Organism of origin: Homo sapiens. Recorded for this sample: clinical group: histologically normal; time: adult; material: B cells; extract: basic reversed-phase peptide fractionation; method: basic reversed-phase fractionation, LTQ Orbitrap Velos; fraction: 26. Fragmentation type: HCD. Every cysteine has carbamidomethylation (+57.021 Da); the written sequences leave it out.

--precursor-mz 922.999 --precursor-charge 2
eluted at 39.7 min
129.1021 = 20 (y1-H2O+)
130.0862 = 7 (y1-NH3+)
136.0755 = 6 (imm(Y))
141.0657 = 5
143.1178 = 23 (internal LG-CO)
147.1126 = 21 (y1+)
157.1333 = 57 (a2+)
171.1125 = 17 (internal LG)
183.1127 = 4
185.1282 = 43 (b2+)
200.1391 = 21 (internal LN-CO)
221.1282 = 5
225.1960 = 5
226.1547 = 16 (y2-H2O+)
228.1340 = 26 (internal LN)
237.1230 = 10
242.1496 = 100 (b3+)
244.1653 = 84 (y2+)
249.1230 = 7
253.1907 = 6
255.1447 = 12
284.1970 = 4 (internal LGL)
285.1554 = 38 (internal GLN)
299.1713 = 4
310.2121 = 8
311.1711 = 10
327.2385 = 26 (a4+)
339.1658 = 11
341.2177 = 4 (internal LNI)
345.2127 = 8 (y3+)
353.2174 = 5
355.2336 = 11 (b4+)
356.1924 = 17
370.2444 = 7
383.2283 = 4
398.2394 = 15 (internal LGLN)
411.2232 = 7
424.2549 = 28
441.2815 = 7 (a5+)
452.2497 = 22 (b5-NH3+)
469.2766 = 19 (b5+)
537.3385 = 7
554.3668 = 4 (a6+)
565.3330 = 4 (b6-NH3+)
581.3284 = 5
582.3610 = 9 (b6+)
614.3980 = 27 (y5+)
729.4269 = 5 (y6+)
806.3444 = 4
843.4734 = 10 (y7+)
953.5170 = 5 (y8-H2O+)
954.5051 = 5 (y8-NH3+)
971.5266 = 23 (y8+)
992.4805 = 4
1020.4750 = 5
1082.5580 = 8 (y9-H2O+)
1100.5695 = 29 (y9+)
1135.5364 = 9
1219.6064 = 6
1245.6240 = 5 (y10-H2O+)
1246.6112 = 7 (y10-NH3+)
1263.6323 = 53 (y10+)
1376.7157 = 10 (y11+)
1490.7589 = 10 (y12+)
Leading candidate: ALGLNIYEQNDRLTPK (confidence 99%)
Chemical formula: C81H133N23O26; Matched intensity: 80%; From protein: Moesin (MSN, P26038); Residues: 222-237; Organism: Homo sapiens; Measured neutral mass: 1843.983 Da; Residues whose order the peaks leave open: A1-L2, R12-L13